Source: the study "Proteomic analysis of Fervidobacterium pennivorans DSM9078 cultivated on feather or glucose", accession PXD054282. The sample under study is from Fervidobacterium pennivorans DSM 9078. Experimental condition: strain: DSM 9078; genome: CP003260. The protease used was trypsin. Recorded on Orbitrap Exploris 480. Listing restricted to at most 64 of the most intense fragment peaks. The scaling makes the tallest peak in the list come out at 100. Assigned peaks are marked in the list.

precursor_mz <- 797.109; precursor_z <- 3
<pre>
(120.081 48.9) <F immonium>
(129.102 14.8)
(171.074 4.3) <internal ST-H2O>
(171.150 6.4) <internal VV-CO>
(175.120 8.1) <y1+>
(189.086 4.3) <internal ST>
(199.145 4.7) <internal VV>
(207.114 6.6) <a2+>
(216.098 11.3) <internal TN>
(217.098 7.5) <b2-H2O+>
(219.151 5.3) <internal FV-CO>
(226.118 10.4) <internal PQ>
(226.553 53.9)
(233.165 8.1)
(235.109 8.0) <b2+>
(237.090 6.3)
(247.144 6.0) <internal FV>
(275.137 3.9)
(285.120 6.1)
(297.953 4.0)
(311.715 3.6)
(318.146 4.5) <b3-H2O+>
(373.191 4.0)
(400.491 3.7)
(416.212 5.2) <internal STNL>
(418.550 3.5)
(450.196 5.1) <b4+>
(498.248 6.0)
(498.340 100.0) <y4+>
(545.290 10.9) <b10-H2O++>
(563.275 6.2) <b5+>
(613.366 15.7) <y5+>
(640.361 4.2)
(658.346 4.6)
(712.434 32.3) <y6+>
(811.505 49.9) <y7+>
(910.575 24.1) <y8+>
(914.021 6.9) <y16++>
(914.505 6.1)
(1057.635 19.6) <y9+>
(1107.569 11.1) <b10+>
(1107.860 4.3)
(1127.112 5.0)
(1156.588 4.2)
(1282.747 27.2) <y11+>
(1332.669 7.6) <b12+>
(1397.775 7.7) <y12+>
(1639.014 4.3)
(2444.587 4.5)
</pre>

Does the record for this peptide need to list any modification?
None to report.

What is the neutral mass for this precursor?
In daltons, 2388.305, from (m/z − 1.00728) × 3.

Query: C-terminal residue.
Arginine, written R.

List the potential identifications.
FSTNLSTLKDPQFVVVDPLLR [99%]

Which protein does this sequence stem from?
Fervidolysin (fls, Q93LQ6), residues 590 to 610.